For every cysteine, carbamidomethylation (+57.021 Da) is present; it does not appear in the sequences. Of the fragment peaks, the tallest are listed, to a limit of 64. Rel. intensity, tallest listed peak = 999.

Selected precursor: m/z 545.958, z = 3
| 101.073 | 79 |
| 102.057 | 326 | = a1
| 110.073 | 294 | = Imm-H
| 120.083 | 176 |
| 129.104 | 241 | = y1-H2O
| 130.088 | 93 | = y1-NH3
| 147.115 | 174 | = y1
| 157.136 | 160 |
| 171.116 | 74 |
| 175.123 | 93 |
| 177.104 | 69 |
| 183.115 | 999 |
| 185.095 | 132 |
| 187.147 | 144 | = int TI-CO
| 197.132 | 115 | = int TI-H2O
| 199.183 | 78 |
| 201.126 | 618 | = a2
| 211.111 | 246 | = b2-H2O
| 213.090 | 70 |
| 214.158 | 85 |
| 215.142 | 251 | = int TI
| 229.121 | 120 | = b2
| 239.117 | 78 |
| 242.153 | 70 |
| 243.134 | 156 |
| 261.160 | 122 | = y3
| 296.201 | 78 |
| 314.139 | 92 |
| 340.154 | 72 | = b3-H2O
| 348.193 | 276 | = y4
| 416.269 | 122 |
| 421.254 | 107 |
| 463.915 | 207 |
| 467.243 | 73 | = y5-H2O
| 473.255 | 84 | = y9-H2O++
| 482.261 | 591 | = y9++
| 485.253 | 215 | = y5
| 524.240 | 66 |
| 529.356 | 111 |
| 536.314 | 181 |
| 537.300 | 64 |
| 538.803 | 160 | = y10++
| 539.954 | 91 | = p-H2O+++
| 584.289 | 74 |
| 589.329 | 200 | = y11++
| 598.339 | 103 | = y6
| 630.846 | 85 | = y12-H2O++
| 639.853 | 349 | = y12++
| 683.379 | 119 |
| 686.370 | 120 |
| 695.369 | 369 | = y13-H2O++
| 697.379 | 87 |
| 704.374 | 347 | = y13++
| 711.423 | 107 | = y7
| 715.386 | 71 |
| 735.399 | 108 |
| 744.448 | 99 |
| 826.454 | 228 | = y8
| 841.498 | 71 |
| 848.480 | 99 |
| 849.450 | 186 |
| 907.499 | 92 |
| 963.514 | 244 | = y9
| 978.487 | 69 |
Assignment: EVETTIHDLLHSGGK [almost certain, 99%]
PTMs: none; Theoretical neutral mass: 1634.8264 Da; Explained intensity: 58%; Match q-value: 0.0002

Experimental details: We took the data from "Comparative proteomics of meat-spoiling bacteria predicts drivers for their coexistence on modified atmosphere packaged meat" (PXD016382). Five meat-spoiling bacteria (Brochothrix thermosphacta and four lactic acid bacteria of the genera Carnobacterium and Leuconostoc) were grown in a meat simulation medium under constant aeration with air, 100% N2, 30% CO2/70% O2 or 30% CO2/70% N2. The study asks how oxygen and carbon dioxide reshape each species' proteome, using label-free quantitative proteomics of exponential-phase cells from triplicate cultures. Conditions of this sample: material: bacterial cells; medium: meat simulation medium; time: exponential growth phase. Protease: trypsin. Fragmentation: HCD; instrument: Q Exactive HF-X.